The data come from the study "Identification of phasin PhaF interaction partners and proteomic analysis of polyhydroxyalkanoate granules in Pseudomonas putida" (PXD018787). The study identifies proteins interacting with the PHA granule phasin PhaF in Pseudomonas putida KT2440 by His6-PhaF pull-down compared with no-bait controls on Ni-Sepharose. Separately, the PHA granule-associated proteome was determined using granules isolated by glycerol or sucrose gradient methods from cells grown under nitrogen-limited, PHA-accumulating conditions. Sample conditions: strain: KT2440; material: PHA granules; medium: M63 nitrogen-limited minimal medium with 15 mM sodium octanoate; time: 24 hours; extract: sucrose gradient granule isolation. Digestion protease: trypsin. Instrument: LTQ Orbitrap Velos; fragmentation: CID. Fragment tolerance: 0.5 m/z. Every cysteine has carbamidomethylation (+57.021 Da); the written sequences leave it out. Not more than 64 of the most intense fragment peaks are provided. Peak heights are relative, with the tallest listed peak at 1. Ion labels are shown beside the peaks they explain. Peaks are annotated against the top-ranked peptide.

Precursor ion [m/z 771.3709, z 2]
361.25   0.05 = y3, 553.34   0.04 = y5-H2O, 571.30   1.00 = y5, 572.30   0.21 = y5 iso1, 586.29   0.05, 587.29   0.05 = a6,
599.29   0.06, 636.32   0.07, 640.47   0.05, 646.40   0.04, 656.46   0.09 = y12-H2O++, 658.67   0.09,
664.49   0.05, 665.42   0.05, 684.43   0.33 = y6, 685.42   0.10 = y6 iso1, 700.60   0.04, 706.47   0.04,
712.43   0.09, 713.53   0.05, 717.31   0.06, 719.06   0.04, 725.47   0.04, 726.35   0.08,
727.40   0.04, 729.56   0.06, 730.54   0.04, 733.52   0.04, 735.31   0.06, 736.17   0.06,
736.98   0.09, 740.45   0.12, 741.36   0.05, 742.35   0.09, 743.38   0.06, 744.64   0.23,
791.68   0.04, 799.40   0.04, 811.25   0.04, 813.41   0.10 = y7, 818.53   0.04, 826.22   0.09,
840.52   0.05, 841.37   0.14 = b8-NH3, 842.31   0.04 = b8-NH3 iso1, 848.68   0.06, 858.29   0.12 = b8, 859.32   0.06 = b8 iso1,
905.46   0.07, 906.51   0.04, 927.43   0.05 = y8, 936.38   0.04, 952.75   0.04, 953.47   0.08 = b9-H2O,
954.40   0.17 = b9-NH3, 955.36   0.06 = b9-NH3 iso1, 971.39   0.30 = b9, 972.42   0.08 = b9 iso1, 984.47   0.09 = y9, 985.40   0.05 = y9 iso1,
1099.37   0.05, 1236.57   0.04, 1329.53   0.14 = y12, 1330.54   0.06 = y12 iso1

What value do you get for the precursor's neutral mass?
1540.727 Da, which is the difference m/z − 1.00728 multiplied by 2.

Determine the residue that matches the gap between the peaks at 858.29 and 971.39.
The gap is 113.10, which matches leucine or isoleucine (L/I), residue mass 113.08.

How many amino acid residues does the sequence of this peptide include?
The peptide has 14 residues.

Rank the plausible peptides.
1. VIDDDGNELPLGER 0.99

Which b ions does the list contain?
b8 and b9.

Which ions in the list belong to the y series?
y3, y5, y6, y7, y8, y9 and y12.

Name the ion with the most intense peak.
m/z 571.30 is labelled y5, which refers to the last 5 residues (PLGER), charge 1+.